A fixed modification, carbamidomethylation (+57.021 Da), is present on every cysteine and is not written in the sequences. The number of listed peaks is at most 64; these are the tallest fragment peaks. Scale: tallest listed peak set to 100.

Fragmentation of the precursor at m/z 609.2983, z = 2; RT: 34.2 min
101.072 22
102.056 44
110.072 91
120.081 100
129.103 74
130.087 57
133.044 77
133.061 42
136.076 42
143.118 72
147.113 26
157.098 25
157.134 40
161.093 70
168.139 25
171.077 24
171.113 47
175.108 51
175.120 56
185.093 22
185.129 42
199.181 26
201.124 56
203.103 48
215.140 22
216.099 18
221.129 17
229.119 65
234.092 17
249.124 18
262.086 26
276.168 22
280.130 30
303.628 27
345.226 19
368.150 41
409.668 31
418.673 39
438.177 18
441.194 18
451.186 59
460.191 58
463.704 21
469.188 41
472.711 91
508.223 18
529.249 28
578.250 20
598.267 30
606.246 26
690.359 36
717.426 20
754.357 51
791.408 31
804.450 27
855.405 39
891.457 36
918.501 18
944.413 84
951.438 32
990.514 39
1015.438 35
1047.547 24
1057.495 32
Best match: no peptide assigned
Neutral mass: 1216.582 Da

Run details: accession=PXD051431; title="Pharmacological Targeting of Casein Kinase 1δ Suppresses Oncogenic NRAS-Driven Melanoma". Derived from Homo sapiens. Sample details: strain: SK-MEL-103; material: cells; treatment: bait: FLAG-S-NRAS Q61R; extract: tandem affinity purification (anti-FLAG then S-protein). Protease used: trypsin. Fragment spectra were generated by HCD and measured on Q Exactive.